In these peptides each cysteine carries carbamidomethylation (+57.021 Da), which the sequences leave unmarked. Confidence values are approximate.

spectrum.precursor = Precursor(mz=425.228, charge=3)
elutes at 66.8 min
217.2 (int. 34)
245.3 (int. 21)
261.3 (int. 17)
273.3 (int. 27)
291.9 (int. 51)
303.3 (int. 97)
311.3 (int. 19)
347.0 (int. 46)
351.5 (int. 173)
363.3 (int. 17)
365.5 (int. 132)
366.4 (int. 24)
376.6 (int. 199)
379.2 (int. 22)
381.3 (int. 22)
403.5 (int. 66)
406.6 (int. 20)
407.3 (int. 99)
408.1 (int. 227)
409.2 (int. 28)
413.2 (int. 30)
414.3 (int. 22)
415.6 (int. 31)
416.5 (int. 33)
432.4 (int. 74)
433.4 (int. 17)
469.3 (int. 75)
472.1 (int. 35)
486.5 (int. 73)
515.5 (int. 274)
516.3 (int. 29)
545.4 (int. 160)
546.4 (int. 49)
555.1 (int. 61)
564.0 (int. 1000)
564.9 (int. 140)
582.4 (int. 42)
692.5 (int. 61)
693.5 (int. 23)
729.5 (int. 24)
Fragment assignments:
| m/z | ion |
|---|---|
| 245.3 | b2 |
| 273.3 | y4^2 |
| 291.9 | b5^2 |
| 303.3 | y2 |
| 347.0 | y5^2 |
| 365.5 | b6^2 |
| 376.6 | y9^3 |
| 403.5 | y6^2 |
| 432.4 | y3 |
| 433.4 | y3 13C |
| 469.3 | b4 |
| 472.1 | y7^2 |
| 486.5 | b8^2 |
| 515.5 | y8^2 |
| 545.4 | y4 |
| 546.4 | y4 13C |
| 564.0 | y9^2 |
| 582.4 | b5 |
| 692.5 | y5 |
| 693.5 | y5 13C |
| 729.5 | b6 |
Candidate: FPSHLFLEQR
Assignment confidence: almost certain, 99%
PTMs: none; Monoisotopic mass: 1272.6615 Da; Bond coverage: 8 of 9; Protein: RNA-binding protein 33 (RBM33, Q96EV2); Residues: 471-480; Residues the ladder does not order: Q9-R10

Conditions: The biological material was derived from Homo sapiens. Proteolysis: trypsin. Data were collected with CID fragmentation on LTQ Orbitrap Velos. Fragments were measured at unit resolution, so match them within 0.5 m/z.